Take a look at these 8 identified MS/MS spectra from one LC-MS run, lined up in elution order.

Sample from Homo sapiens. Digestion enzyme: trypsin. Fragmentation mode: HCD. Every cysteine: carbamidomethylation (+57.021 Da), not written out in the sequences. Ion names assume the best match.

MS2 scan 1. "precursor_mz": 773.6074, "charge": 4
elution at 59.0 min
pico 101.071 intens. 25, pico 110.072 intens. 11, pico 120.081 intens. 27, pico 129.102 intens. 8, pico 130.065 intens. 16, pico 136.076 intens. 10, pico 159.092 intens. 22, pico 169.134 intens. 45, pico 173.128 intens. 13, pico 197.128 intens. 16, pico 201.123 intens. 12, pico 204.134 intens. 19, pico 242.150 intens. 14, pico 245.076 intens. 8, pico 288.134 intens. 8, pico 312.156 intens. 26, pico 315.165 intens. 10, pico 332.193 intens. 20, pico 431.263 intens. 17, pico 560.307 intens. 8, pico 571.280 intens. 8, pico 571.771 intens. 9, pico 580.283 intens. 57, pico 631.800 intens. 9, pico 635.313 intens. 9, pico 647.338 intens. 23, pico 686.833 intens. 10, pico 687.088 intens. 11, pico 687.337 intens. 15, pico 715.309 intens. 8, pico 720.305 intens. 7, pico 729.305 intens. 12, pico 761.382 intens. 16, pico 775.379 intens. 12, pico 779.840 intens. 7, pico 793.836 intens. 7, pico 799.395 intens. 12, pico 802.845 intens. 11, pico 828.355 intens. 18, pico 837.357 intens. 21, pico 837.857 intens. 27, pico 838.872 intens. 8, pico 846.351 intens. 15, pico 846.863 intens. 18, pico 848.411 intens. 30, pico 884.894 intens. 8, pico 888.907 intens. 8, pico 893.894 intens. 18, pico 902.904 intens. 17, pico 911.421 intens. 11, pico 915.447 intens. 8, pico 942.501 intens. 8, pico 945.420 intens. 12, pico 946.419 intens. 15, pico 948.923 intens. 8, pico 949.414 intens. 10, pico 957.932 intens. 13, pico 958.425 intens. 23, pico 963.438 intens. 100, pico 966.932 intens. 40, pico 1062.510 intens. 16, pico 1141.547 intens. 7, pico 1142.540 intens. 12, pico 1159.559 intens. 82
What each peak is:
- immonium Q, 101.071
- immonium H, 110.072
- immonium F, 120.081
- y1-18, 129.102
- immonium W, 159.092
- int PV-28, 169.134
- int SL-28, 173.128
- int PV, 197.128
- int SL, 201.123
- y2, 204.134
- int LQ, 242.150
- b2, 245.076
- int TW, 288.134
- int PVD, 312.156
- y3-17, 315.165
- y3, 332.193
- y4, 431.263
- y5, 560.307
- y11-18^2, 571.280
- y11-17^2, 571.771
- y11^2, 580.283
- y12-18^2, 635.313
- y6, 647.338
- b12-18^2, 720.305
- b12^2, 729.305
- y7, 761.382
- b13-18^2, 793.836
- b13^2, 802.845
- b14-18^2, 837.357
- b14-17^2, 837.857
- b14^2, 846.351
- y8, 848.411
- b15-18^2, 893.894
- b15^2, 902.904
- y9-18, 945.420
- y9-17, 946.419
- b16-18^2, 957.932
- b16-17^2, 958.425
- y9, 963.438
- b16^2, 966.932
- y10, 1062.510
- y11-18, 1141.547
- y11-17, 1142.540
- y11, 1159.559
Likeliest peptide: EDLCNHSGKETWFSLQPVDSNSEVQGK (firm)
Monoisotopic mass: 3090.3989 Da
Error: +0.5 ppm
Source protein: Ras GTPase-activating protein 2 (RASA2, Q15283)

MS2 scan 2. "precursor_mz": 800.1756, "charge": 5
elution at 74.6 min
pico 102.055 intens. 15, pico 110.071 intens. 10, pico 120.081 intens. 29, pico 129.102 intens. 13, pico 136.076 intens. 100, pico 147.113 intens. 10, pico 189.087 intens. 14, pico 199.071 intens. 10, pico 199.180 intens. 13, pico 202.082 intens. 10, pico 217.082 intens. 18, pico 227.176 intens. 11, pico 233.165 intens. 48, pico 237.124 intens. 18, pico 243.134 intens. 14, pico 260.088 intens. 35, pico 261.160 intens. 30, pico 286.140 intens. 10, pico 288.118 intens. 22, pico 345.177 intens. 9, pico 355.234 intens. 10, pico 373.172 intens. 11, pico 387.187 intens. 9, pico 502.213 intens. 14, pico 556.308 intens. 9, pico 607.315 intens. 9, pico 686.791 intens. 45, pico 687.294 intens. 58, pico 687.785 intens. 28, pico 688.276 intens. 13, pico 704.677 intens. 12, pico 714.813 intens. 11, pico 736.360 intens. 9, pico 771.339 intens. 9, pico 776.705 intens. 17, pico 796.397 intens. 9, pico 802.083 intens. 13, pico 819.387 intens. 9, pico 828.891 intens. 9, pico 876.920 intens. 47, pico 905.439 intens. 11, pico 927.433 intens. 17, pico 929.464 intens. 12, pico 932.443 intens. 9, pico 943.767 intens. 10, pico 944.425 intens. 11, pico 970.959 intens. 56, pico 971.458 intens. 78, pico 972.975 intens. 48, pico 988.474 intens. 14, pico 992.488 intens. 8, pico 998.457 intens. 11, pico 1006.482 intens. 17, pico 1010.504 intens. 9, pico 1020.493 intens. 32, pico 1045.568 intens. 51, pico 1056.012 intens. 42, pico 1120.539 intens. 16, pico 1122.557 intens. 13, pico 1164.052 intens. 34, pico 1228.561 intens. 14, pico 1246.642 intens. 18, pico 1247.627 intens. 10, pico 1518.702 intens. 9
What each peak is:
- immonium E, 102.055
- immonium H, 110.071
- immonium F, 120.081
- y1-18, 129.102
- immonium Y, 136.076
- y1, 147.113
- int ST, 189.087
- int ES-18, 199.071
- int ES, 217.082
- a2, 233.165
- int LE, 243.134
- int SGD, 260.088
- b2, 261.160
- int GDL, 286.140
- int SEA, 288.118
- int EKD, 373.172
- int SEAV, 387.187
- b13^2, 714.813
- y21^3, 819.387
- y14^2, 876.920
- b8, 905.439
- y15^2, 927.433
- y16^2, 970.959
- y16^2 M+1, 971.458
- b9-18, 988.474
- b9, 1006.482
- y17^2, 1020.493
- y18^2, 1056.012
- y19^2, 1120.539
- y20^2, 1164.052
- y21^2, 1228.561
- y12, 1518.702
Likeliest peptide: IFEKDQGSTYSGDLESEAVSTPHSWEEELNHYALK (good)
Monoisotopic mass: 3995.8337 Da
Error: +2.0 ppm
Source protein: Zinc finger MYM-type protein 4 (ZMYM4, Q5VZL5)

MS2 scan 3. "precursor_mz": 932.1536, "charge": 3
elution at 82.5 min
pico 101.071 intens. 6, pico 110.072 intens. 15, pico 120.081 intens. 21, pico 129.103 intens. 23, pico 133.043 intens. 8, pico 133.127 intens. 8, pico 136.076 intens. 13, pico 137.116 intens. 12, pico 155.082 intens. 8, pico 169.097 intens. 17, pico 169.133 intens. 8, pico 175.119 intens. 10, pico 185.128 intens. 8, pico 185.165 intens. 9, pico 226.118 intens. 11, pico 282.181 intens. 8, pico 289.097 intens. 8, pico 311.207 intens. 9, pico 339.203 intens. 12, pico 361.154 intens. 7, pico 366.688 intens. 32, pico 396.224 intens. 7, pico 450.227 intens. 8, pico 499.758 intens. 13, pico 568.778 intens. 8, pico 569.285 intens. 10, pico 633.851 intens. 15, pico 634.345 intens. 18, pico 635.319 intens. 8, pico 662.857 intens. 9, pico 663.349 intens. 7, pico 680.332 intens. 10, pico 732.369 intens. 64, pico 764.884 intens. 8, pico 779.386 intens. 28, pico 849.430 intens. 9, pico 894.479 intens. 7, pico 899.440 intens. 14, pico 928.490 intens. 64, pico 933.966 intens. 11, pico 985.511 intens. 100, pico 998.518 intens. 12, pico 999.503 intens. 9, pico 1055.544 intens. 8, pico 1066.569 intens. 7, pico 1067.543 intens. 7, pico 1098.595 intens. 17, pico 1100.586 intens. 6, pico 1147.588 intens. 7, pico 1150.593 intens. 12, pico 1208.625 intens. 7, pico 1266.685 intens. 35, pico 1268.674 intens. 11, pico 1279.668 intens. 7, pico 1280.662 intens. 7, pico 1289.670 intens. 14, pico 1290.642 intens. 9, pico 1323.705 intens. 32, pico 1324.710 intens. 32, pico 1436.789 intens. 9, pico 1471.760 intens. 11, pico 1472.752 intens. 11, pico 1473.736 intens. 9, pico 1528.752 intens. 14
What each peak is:
- a1, 133.043
- immonium Y, 136.076
- int GP, 155.082
- int PA, 169.097
- y1, 175.119
- int AL, 185.128
- int PAG, 226.118
- int PAL, 282.181
- b3, 289.097
- int LGPA, 339.203
- int SCL, 361.154
- y6^2, 366.688
- b10^2, 450.227
- b11^2, 499.758
- y12^2, 633.851
- y5, 635.319
- y6, 732.369
- b16^2, 764.884
- b10, 899.440
- y8, 928.490
- y9, 985.511
- b11, 998.518
- y10, 1098.595
- y12, 1266.685
- y13, 1323.705
- y13 M+1, 1324.710
- y14, 1436.789
- b16, 1528.752
Likeliest peptide: CGAKPAGSGLVSCLLGPALGPVPPEAYR (good)
Monoisotopic mass: 2793.4306 Da
Error: +3.0 ppm
Source protein: AT-rich interactive domain-containing protein 5A (ARID5A, Q03989)

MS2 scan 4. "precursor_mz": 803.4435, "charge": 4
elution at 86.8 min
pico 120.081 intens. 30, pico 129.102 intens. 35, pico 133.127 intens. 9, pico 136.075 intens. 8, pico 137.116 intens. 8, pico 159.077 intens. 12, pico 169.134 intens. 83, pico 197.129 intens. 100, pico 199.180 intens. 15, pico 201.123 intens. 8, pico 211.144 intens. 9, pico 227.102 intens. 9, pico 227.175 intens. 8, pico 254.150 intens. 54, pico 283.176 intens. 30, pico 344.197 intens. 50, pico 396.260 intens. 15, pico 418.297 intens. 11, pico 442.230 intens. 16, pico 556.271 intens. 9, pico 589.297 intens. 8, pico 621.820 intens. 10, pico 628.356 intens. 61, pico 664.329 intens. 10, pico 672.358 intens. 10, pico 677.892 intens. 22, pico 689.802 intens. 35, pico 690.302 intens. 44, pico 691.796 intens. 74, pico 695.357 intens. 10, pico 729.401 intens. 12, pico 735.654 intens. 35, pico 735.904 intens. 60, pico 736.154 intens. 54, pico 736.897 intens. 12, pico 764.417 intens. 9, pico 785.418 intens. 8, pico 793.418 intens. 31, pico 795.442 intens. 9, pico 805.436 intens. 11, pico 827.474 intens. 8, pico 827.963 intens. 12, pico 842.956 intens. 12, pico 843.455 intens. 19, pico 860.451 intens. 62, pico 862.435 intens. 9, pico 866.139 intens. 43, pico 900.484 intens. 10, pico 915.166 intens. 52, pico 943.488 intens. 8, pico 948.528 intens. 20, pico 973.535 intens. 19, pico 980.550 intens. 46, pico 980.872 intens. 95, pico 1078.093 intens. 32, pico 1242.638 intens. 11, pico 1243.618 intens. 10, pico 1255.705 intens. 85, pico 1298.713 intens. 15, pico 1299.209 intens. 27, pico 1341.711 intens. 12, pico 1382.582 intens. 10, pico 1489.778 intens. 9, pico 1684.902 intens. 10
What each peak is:
- immonium F, 120.081
- y1-18, 129.102
- immonium Y, 136.075
- b2, 159.077
- b3-18, 254.150
- int PGK, 283.176
- int PVF, 344.197
- int PGKL, 396.260
- int PDTK, 442.230
- y11^2, 628.356
- y5, 664.329
- y12^2, 677.892
- y27^4, 735.654
- y27^4 M+1, 735.904
- y27^4 M+2, 736.154
- y22^3, 795.442
- y15^2, 827.474
- y7, 860.451
- y24^3, 866.139
- y25^3, 915.166
- y8, 973.535
- y20^2, 1078.093
- y11, 1255.705
- y24^2, 1298.713
- y24^2 M+1, 1299.209
Likeliest peptide: ASIPVFPDTKPYGALGLEVPGKLPVTTWEK (good)
Monoisotopic mass: 3209.7376 Da
Error: +2.3 ppm
Source protein: Histone-lysine N-methyltransferase 2D (KMT2D, O14686)

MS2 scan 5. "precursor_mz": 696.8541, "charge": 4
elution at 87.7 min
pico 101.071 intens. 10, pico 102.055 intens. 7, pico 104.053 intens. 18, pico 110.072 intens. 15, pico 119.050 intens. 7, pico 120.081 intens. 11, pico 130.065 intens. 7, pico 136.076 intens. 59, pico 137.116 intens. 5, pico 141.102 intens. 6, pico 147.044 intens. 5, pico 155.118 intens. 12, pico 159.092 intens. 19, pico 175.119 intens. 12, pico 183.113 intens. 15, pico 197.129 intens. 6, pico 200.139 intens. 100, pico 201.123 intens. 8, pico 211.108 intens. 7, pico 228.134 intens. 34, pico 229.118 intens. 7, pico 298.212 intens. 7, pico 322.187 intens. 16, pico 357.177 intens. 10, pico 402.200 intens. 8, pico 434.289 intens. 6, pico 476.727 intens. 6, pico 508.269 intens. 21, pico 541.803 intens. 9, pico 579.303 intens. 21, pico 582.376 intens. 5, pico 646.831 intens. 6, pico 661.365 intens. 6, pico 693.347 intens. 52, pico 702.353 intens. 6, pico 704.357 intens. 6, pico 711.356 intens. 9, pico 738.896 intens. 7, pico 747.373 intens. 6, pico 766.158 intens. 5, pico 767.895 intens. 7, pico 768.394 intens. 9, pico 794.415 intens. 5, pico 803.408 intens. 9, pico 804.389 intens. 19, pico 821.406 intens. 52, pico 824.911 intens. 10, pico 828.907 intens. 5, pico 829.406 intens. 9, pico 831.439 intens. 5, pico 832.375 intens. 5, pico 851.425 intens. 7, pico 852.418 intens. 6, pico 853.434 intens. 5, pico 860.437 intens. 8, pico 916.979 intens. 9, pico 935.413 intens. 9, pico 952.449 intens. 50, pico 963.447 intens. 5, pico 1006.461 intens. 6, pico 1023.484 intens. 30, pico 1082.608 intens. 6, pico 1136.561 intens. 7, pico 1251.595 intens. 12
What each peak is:
- immonium Q, 101.071
- immonium E, 102.055
- immonium M, 104.053
- immonium H, 110.072
- immonium F, 120.081
- immonium W, 159.092
- y1, 175.119
- a2, 200.139
- int LD-28, 201.123
- b2-17, 211.108
- b2, 228.134
- int LD, 229.118
- y2, 322.187
- b3, 357.177
- y7^2, 476.727
- y3, 508.269
- y4, 579.303
- y5, 693.347
- b13-17^2, 702.353
- y6, 821.406
- b15^2, 824.911
- b17^2, 916.979
- y7-17, 935.413
- y7, 952.449
- y8-17, 1006.461
- y8, 1023.484
- y9, 1136.561
- y10, 1251.595
Likeliest peptide: NLEGANQHVSKELLDLAMQNAWFR (firm)
Monoisotopic mass: 2783.3813 Da
Error: +2.1 ppm
Source protein: ATP-dependent RNA helicase DDX42 (DDX42, Q86XP3)

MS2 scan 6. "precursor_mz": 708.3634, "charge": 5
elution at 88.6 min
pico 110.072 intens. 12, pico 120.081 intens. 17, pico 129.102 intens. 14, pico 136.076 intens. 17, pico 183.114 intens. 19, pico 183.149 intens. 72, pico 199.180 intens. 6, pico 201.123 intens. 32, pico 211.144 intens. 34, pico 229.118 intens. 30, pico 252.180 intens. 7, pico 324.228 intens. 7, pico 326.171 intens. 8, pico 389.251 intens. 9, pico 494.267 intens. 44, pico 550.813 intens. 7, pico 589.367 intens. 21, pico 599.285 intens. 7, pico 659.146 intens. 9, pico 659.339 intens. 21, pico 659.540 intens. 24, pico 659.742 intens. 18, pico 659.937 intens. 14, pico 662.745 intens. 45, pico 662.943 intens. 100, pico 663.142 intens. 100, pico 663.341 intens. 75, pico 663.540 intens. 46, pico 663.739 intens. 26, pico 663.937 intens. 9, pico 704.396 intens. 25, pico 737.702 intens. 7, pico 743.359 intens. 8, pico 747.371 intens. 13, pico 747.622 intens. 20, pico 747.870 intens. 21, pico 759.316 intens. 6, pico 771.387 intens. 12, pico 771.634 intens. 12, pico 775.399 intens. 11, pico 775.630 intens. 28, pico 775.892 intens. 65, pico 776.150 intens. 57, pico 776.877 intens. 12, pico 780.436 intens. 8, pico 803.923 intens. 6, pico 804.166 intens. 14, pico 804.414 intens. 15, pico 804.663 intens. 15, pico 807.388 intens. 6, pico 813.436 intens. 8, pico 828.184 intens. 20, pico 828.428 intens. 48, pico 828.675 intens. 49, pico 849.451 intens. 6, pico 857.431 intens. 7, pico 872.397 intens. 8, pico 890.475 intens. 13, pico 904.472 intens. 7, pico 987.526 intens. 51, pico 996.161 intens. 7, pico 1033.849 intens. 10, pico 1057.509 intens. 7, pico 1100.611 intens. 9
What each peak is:
- immonium H, 110.072
- a2, 201.123
- b2, 229.118
- int PIL, 324.228
- b3, 326.171
- y3, 389.251
- y8^2, 494.267
- y9^2, 550.813
- y5, 589.367
- int PILCD, 599.285
- y27^5, 662.745
- y27^5 M+1, 662.943
- y27^5 M+2, 663.142
- y27^5 M+3, 663.341
- y6, 704.396
- int PILCDC, 759.316
- y13^2, 780.436
- y20^3, 813.436
- y7, 890.475
- y22^3, 904.472
- y8, 987.526
- y24^3, 996.161
- y25^3, 1033.849
- y9, 1100.611
Likeliest peptide: LDPILCDCILEKNEQHTVMKLPWDSLLTR (good)
Monoisotopic mass: 3536.7830 Da
Error: -0.7 ppm
Source protein: Eukaryotic translation initiation factor 2D (EIF2D, P41214)

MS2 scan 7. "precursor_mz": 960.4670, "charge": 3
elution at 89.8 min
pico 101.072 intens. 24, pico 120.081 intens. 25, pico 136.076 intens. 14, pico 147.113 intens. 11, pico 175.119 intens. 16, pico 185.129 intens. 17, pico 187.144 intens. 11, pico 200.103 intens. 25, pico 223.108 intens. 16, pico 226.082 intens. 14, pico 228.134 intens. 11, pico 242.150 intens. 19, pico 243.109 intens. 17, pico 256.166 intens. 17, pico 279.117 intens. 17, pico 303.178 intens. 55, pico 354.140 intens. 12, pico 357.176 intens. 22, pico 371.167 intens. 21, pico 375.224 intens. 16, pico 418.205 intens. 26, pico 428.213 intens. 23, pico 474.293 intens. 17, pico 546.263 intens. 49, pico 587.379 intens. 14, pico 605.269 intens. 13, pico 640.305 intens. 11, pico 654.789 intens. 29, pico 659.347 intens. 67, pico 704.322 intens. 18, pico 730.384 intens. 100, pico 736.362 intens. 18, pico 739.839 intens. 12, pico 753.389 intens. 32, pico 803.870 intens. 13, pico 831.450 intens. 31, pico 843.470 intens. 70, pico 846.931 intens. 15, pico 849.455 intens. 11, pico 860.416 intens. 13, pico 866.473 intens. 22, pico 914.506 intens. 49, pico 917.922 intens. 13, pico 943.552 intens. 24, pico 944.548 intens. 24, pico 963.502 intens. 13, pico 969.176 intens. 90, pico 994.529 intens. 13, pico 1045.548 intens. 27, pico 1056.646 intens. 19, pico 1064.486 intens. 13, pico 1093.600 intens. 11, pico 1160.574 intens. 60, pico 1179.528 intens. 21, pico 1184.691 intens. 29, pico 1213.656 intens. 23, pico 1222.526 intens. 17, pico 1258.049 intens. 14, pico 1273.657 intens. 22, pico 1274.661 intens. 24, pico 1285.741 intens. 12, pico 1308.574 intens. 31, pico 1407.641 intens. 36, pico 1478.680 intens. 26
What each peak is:
- immonium Q, 101.072
- immonium Y, 136.076
- y1, 175.119
- int AL, 185.129
- int AQ, 200.103
- a2, 223.108
- int NL, 228.134
- int QL, 242.150
- int ALA, 256.166
- y2, 303.178
- int ENL, 357.176
- y3, 418.205
- int EVAQ, 428.213
- y4, 546.263
- b11^2, 654.789
- y5, 659.347
- b12^2, 704.322
- y6, 730.384
- b13^2, 739.839
- b14^2, 803.870
- y7, 843.470
- b15^2, 860.416
- y8, 914.506
- b16^2, 917.922
- y9, 1045.548
- y10, 1160.574
- b10, 1179.528
- y11, 1273.657
- y11 M+1, 1274.661
- b11, 1308.574
- b12, 1407.641
- b13, 1478.680
Likeliest peptide: SYENLSRDVDEVAQLDMALALQDQR (firm)
Monoisotopic mass: 2878.3767 Da
Error: +0.9 ppm
Source protein: F-box only protein 30 (FBXO30, Q8TB52)

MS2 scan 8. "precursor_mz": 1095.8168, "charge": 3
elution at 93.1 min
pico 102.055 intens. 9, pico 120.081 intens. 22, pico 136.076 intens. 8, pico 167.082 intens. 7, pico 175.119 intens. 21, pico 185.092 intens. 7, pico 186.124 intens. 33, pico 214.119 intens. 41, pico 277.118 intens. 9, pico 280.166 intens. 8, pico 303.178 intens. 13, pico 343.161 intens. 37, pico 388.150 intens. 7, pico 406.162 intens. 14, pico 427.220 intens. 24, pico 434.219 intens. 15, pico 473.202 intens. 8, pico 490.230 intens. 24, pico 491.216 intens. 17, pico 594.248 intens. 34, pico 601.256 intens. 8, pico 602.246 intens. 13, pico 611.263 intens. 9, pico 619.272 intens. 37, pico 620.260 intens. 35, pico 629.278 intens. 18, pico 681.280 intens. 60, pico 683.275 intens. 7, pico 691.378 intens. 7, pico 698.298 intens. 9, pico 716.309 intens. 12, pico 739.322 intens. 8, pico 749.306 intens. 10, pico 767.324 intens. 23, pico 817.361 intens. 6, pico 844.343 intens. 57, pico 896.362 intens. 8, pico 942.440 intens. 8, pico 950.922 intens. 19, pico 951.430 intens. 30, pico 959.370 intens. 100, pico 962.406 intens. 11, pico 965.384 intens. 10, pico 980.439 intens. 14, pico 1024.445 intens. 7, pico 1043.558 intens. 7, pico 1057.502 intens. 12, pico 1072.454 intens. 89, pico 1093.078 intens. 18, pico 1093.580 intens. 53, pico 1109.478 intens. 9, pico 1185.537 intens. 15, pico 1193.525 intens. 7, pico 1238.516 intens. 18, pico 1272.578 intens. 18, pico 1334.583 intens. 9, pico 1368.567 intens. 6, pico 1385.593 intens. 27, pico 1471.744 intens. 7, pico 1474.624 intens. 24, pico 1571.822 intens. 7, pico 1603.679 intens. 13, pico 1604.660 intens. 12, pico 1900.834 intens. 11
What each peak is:
- immonium E, 102.055
- immonium F, 120.081
- immonium Y, 136.076
- int PS-18, 167.082
- y1, 175.119
- int PS, 185.092
- a2, 186.124
- b2, 214.119
- int EF, 277.118
- y2, 303.178
- b3, 343.161
- int EFE-18, 388.150
- int EFE, 406.162
- int PSLE, 427.220
- y3, 434.219
- b4-17, 473.202
- b4, 490.230
- int EPTY, 491.216
- y4, 594.248
- b5-18, 601.256
- b5-17, 602.246
- b5, 619.272
- int PTYEE, 620.260
- int PSLESD, 629.278
- y5, 681.280
- int PTYEEF, 767.324
- b7, 817.361
- y6, 844.343
- y16^2, 950.922
- y16^2 M+1, 951.430
- y7, 959.370
- b8, 980.439
- y17^2, 1024.445
- y8, 1072.454
- b9, 1109.478
- y9, 1185.537
- b10, 1238.516
- y10, 1272.578
- b11-17, 1368.567
- b11, 1385.593
- y12, 1474.624
- y13, 1603.679
- y16, 1900.834
Likeliest peptide: NVEFEPTYEEFPSLESDSLLDYSCMQR (firm)
Monoisotopic mass: 3284.4166 Da
Error: +3.6 ppm
Source protein: V-type proton ATPase 116 kDa subunit a 2 (ATP6V0A2, Q9Y487)